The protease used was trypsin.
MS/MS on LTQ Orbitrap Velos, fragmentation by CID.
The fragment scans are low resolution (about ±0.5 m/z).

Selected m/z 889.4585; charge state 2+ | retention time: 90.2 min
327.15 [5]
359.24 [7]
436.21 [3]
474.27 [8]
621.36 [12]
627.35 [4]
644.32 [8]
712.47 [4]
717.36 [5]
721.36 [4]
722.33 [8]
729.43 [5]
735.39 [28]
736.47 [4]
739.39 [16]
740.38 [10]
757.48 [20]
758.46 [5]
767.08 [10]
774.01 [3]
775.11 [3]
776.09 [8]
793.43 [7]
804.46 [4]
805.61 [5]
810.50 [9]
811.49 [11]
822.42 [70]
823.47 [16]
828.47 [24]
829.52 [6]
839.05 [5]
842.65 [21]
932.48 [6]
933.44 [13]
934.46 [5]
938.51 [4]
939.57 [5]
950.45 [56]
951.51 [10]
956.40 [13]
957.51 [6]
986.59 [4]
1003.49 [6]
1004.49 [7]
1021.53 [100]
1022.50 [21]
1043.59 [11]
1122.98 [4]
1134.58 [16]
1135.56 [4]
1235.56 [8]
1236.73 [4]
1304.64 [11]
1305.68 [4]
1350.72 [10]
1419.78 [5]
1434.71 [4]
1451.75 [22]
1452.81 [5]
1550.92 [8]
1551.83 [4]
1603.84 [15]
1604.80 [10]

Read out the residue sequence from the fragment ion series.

From precursor m/z 889.4585 and charge 2+, the neutral mass comes to 1776.902 Da.

The y-ion series, read from the C-terminus, with a start of 19.018 (water plus a proton):
y ion 359.24: +340.22 = an open gap
y ion 474.27: +115.03 = D
y ion 621.36: +147.09 = F
y ion 735.39: +114.03 = N
y ion 822.42: +87.03 = S
y ion 950.45: +128.03 = K/Q
y ion 1021.53: +71.08 = A
y ion 1134.58: +113.05 = L/I
y ion 1235.56: +100.98 = T
y ion 1350.72: +115.16 = D
y ion 1451.75: +101.03 = T
y ion 1550.92: +99.17 = V
Mass difference, last y ion to MH+: 226.99 = tentatively A + R, or K/Q + V, or L/I + N, order unknown

In the b series, reading runs from the N-terminus and begins at a proton (1.007):
b ion 327.15: +326.14 = possibly Y + Y
b ion 644.32: +317.17 = tentatively M + W, order unknown
b ion 757.48: +113.16 = L/I
b ion 828.47: +70.99 = A
b ion 956.40: +127.93 = K/Q
b ion 1043.59: +87.19 = S
b ion 1304.64: +261.05 = tentatively C(+57.02) + T, or F + N, or M(+15.99) + N, order unknown
b ion 1419.78: +115.14 = D
b ion 1603.84: +184.06 = tentatively A + L/I, or P + S, order unknown
Gap between the last b ion and the whole peptide (MH+, less water): 156.06 = R

The steps fix <gap 226.99>VTDTLA(K/Q)SNFD<gap 184.06>R, where a mass stands for residues that they leave open. Leu and Ile weigh the same, so both are written L.

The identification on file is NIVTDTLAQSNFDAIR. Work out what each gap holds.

226.99 Da is NI, whose residues add up to 227.127.
184.06 Da is AI, whose residues add up to 184.121.
The whole peptide comes to 1776.901 Da, against 1776.902 measured.

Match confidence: confident, 99%
Assignments:
1021.53,y9
822.42,y7
950.45,y8
735.39,y6
828.47,b8
1451.75,y13
1022.50,y9 13C
757.48,b7
1134.58,y10
823.47,y7 13C
739.39,b7-H2O
1603.84,b15
933.44,y8-NH3
956.40,b9
621.36,y5
1043.59,b10
1304.64,b12
811.49,b8-NH3
1350.72,y12
1604.80,b15 13C
951.51,y8 13C
767.08,y14-H2O++
810.50,b8-H2O
1235.56,y11
644.32,b6
1550.92,y14
776.09,y14++
474.27,y4
1004.49,y9-NH3
359.24,y3
932.48,y8-H2O
957.51,b9 13C
1003.49,y9-H2O
829.52,b8 13C
939.57,b9-NH3
729.43,a7
1452.81,y13 13C
758.46,b7 13C
1419.78,b13
934.46,y8-NH3 13C
327.15,b3
1551.83,y14 13C
804.46,y7-H2O
1434.71,y13-NH3
1236.73,y11 13C
938.51,b9-H2O
1135.56,y10 13C
736.47,y6 13C
1305.68,b12 13C
627.35,b6-NH3